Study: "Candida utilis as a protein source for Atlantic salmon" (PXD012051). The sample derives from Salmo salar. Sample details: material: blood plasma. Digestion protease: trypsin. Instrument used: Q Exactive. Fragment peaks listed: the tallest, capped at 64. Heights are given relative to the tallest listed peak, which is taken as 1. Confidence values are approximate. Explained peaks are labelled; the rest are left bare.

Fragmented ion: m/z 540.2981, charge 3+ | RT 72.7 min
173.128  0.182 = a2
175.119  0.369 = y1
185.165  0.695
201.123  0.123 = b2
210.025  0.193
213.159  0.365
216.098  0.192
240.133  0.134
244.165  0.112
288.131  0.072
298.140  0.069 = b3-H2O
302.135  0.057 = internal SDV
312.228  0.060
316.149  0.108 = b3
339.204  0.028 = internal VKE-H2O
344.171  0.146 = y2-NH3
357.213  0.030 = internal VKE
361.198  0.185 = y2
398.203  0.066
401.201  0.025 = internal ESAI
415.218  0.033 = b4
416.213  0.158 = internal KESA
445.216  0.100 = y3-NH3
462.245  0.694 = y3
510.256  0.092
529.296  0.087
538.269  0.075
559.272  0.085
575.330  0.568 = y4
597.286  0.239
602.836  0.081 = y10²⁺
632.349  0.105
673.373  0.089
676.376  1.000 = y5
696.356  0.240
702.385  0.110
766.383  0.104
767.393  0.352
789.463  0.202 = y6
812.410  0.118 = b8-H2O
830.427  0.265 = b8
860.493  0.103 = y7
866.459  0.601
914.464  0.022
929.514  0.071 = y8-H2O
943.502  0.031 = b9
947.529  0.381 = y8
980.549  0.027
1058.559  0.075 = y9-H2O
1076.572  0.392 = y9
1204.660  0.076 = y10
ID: ISDVKESAITLTWR
Estimated confidence: 99%
Runners-up: nothing close
Modifications: none; Molecular formula: C72H119N19O23; Precursor mass error: -0.1 ppm; Cleavages seen: 12 of 13; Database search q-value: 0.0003; Observed mass: 1617.872 Da